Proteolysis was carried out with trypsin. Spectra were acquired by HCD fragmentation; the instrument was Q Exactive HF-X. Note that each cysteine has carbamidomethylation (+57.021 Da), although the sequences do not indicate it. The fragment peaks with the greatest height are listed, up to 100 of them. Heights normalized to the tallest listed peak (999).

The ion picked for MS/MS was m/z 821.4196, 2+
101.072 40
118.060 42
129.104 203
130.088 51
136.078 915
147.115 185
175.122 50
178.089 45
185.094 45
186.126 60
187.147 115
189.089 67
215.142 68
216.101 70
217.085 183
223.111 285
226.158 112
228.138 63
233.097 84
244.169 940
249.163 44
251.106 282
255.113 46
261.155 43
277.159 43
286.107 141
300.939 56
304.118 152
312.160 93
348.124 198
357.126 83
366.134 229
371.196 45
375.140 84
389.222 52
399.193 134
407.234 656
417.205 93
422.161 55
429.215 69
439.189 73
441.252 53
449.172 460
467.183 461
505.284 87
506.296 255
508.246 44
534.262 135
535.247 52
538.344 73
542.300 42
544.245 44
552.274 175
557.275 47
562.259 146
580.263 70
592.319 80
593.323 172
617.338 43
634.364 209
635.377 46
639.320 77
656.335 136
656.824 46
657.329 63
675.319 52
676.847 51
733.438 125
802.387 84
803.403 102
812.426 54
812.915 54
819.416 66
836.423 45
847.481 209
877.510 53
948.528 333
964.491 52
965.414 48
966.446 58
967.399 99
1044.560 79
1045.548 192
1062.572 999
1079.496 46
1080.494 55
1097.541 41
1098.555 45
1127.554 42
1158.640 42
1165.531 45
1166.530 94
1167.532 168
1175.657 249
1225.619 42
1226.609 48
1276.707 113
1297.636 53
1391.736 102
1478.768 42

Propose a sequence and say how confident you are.
YSDTINTNVQVYPK
Probability correct: 0.99
Runners-up: none

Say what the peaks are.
{"101.072": "imm(Q)", "129.104": "y1-H2O", "130.088": "y1-NH3", "136.078": "imm(Y)", "147.115": "y1", "187.147": "internal TI-CO", "189.089": "internal DT-CO", "215.142": "internal TI", "216.101": "internal NT", "217.085": "internal DT", "223.111": "a2", "226.158": "y2-H2O", "228.138": "internal IN", "233.097": "b2-H2O", "244.169": "y2", "251.106": "b2", "286.107": "internal SDT-H2O", "304.118": "internal SDT", "348.124": "b3-H2O", "366.134": "b3", "389.222": "y3-H2O", "407.234": "y3", "417.205": "internal SDTI", "429.215": "internal NTNV", "439.189": "a4", "441.252": "internal NVQV", "449.172": "b4-H2O", "467.183": "b4", "552.274": "a5", "562.259": "b5-H2O", "580.263": "b5", "617.338": "y5-NH3", "634.364": "y5", "733.438": "y6", "812.915": "p-NH3²⁺", "847.481": "y7", "948.528": "y8", "1044.560": "y9-H2O", "1045.548": "y9-NH3", "1062.572": "y9", "1158.640": "y10-NH3", "1175.657": "y10", "1276.707": "y11", "1391.736": "y12", "1478.768": "y13"}

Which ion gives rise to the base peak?
Ion: y9. m/z: 1062.572. Corresponds to the last 9 residues (NTNVQVYPK), charge 1+.

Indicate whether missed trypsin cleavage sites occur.
Missed cleavages: none.

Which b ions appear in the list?
b2, b3, b4 and b5.

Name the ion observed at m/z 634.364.
m/z: 634.364 | Ion: y5 | Description: the last 5 residues (QVYPK), charge 1+